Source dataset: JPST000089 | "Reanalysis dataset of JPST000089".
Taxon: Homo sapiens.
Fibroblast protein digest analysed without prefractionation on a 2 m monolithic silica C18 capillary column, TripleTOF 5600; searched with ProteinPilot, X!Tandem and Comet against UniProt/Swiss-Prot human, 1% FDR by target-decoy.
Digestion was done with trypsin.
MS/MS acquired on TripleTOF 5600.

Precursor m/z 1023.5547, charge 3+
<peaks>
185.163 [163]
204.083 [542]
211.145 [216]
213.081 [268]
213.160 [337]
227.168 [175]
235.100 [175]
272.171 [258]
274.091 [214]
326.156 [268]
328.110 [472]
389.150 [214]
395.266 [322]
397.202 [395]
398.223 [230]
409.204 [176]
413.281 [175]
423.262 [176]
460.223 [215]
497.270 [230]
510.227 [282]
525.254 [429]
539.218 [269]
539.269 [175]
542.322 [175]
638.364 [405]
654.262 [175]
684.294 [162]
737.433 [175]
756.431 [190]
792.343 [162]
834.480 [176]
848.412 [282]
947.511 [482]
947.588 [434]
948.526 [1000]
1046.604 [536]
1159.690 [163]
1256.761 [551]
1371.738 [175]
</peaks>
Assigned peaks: 423.26 y3 +IYK, 947.51 y8, 1046.60 y9 +V, 1159.69 y10 +L, 1371.74 y12 +DP, 213.16 b2 +VL, 413.28 b4 +LS, 395.27 b4-H2O, 185.16 a2, 389.15 internal LC(cam)D
Peptide matches:
1) VLLSIC(cam)SLLC(cam)DPNPDDPLVPDIAQIYK (confidence 0.90)
Calculated monoisotopic mass: 3067.5610 Da | Precursor error: +26.5 ppm | Explained intensity: 24% | Cleavages seen: 7 of 26 | Protein's organism: Homo sapiens | Order taken from the database: V1-L2, L3-S4, I5-D15, D16-P17, P20-Q24, I25-K27